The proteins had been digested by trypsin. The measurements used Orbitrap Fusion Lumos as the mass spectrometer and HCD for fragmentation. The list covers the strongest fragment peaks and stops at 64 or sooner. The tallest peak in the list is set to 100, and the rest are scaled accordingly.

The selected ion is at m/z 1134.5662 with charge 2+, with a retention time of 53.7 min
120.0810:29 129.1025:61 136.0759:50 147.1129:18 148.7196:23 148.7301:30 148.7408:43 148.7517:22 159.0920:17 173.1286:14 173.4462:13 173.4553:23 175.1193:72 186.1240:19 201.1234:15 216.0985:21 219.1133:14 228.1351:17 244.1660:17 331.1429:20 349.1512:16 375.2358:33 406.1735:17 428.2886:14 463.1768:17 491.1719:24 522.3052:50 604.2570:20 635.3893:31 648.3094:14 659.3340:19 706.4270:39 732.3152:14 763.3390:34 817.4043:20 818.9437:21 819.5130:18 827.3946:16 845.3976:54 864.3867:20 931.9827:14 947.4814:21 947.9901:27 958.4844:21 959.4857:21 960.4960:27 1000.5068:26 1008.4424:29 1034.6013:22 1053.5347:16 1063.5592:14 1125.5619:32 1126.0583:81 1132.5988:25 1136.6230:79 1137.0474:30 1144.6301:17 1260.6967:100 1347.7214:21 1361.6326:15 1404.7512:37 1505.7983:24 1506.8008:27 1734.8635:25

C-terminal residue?
R (arginine).

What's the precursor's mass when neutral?
2267.118 Da, i.e. (m/z − 1.00728) × 2.

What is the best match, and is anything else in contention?
YGQGKNDTGSPESQIALFSIR (prob. 99%)

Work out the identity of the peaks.
1260.6967 is y11; 1126.0583 is parent-NH3++; 175.1193 is y1; 136.0759 is Y immonium; 522.3052 is y4; 706.4270 is y6; 1404.7512 is y13; 763.3390 is b7; 375.2358 is y3; 1125.5619 is parent-H2O++; 635.3893 is y5; 120.0810 is F immonium; 1008.4424 is b10; 1506.8008 is y14 iso1; 960.4960 is y18++; 1734.8635 is y16; 1505.7983 is y14; 1034.6013 is y9; 216.0985 is int. SQ; 1347.7214 is y12; 331.1429 is b3-H2O; 864.3867 is b8; 186.1240 is int. GK; 819.5130 is y7; 406.1735 is b4; 349.1512 is b3; 201.1234 is int. SI; 648.3094 is b6; 173.1286 is int. SI-CO; 931.9827 is y17++